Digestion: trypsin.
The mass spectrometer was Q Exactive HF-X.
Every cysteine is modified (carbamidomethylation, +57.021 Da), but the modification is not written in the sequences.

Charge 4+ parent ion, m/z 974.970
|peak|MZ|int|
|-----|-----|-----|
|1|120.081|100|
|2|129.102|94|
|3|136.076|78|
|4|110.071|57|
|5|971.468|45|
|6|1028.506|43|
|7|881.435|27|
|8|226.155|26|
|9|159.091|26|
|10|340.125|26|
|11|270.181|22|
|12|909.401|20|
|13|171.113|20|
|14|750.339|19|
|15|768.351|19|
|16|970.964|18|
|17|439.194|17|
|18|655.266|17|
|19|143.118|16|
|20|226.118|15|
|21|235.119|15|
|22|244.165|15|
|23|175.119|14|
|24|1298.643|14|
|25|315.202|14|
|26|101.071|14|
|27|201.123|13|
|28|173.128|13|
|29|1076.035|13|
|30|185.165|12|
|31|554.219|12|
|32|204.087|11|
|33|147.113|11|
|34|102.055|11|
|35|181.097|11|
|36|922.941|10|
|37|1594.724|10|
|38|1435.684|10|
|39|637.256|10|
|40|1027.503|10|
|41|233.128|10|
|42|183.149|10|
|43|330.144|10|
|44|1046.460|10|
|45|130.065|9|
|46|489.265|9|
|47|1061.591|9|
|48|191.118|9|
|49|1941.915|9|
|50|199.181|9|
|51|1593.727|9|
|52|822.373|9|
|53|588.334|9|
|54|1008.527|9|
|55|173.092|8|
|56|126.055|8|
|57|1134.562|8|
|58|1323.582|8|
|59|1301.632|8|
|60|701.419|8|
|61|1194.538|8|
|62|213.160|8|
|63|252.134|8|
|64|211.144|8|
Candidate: DSHVDTILFPTAWM(+15.99)NVLPHLSAIEFHSAWAMGMR
P(correct): 0.90
Could also be: none found
Calculated mass: 3895.8637 Da
Bonds covered: 14 of 33
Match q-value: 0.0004
Observed mass: 3895.851 Da
Residues whose order the peaks leave open: D1-H3, P10-L17, H19-L20, S21-F25, A28-M33
Ions assigned: 102.055 -> E immonium, 110.071 -> H immonium, 120.081 -> F immonium, 159.091 -> W immonium, 173.092 -> int(TA), 173.128 -> int(LS-CO), 175.119 -> y1, 183.149 -> int(LP-CO), 185.165 -> int(VL-CO), 201.123 -> int(LS), 211.144 -> int(LP), 213.160 -> int(VL), 235.119 -> int(PH), 340.125 -> b3, 439.194 -> b4, 554.219 -> b5, 637.256 -> b6-H2O, 655.266 -> b6, 750.339 -> b7-H2O, 768.351 -> b7, 822.373 -> y7, 881.435 -> b8, 909.401 -> y8, 970.964 -> y17++, 1027.503 -> b18++, 1028.506 -> b9, 1046.460 -> y9, 1593.727 -> y14, 1594.724 -> y14 13C